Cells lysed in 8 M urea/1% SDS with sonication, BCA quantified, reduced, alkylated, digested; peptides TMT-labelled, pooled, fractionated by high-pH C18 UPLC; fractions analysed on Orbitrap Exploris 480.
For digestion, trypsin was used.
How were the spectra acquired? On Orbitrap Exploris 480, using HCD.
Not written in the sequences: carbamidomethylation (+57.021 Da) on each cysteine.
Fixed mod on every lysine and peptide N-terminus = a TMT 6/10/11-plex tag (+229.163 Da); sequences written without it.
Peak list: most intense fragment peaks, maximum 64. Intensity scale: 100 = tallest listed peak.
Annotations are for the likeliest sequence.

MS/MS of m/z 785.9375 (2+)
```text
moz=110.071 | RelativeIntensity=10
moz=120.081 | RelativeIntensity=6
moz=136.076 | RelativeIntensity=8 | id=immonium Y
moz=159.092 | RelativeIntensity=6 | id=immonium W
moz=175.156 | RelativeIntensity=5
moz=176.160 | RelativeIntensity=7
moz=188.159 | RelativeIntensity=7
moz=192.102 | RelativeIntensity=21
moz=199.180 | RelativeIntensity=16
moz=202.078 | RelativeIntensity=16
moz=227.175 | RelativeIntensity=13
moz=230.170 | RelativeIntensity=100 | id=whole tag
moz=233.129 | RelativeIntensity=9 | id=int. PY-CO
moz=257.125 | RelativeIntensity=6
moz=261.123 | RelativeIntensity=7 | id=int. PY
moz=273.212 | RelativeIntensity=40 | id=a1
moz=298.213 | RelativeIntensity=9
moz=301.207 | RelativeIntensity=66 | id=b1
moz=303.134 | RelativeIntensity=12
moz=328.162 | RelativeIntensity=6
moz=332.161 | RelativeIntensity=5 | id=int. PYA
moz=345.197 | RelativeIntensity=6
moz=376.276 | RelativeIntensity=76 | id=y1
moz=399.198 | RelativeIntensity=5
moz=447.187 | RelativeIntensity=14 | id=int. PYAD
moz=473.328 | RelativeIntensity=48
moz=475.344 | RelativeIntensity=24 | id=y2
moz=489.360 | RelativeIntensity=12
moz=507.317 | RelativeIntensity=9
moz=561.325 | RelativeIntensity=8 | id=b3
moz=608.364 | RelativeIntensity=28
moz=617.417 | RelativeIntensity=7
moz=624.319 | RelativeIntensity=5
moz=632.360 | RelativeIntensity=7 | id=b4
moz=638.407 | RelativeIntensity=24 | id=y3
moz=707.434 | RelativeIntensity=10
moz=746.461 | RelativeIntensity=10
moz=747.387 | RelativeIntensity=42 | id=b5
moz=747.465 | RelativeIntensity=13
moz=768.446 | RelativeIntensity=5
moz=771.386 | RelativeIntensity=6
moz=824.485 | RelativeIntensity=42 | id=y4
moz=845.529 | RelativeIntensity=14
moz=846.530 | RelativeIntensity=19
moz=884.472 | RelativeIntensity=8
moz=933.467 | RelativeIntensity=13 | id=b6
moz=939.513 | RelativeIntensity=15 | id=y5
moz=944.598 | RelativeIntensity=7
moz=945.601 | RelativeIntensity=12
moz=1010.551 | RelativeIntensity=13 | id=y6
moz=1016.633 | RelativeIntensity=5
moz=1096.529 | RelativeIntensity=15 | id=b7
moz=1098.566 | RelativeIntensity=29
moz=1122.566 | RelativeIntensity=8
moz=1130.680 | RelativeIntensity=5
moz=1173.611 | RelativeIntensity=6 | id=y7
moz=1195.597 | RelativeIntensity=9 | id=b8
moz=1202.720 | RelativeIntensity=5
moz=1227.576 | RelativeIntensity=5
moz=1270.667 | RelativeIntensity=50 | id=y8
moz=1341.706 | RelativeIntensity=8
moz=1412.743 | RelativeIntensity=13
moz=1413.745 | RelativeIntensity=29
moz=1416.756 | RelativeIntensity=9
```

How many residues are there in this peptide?
Length: 9 residues.

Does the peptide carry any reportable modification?
None.

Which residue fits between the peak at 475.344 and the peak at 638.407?
The gap equals 163.063 and corresponds to tyrosine (Y), which has a residue mass of 163.063.

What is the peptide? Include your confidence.
* APYADWYVK, probability 0.99

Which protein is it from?
Thioredoxin (AOB46_12285, A0A0N1KSF8, Chryseobacterium indologenes), residues 53 to 61 (not unique: other genes encoding it, 2).